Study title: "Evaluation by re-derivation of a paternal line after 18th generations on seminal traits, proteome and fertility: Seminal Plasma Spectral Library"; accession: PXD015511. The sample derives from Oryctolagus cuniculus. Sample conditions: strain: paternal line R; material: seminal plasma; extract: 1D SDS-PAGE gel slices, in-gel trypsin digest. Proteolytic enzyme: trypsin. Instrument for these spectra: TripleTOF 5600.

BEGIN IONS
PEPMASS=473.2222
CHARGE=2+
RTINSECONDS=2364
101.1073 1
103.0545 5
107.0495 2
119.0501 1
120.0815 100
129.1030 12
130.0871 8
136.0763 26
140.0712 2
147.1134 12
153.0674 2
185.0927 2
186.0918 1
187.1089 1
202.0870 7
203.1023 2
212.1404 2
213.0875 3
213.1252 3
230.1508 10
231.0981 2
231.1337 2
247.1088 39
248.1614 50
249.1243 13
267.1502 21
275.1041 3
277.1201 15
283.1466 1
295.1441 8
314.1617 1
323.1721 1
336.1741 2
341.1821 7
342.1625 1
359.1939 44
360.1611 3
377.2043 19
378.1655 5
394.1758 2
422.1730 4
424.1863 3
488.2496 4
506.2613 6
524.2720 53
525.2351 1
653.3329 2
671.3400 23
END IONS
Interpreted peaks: 147.1134 (y(1) +K), 248.1614 (y(2) +T), 377.2043 (y(3) +E), 524.2720 (y(4) +F), 671.3400 (y(5) +F), 336.1741 (y(5)++), 275.1041 (b(2) +[Gln->pyro-Glu]-QY), 422.1730 (b(3) +F), 129.1030 (y(1)-H2O), 130.0871 (y(1)-NH3), 230.1508 (y(2)-H2O), 231.1337 (y(2)-NH3), 359.1939 (y(3)-H2O), 506.2613 (y(4)-H2O), 653.3329 (y(5)-H2O), 247.1088 (a(2)), 394.1758 (a(3)), 203.1023 (int(ET-CO)), 213.0875 (int(ET-H2O)), 231.0981 (int(ET)), 249.1243 (int(FE-CO)), 267.1502 (int(FF-CO)), 277.1201 (int(FE)), 295.1441 (int(FF)), 378.1655 (int(FET)), 424.1863 (int(FFE)), 525.2351 (int(FFET)), 101.1073 (Imm-K), 120.0815 (Imm-F), 136.0763 (Imm-Y)
Peptide candidates:
1) [Gln->pyro-Glu]-QYFFETK 0.99
Modified residues: cyclisation to pyroglutamate on the N-terminus
Chemical formula: C47H60N8O13
Calculated mass: 944.4280 Da
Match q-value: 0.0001
Organism: Oryctolagus cuniculus
Neutral mass: 944.430 Da
Order not fixed by the main ion series: Q1-Y2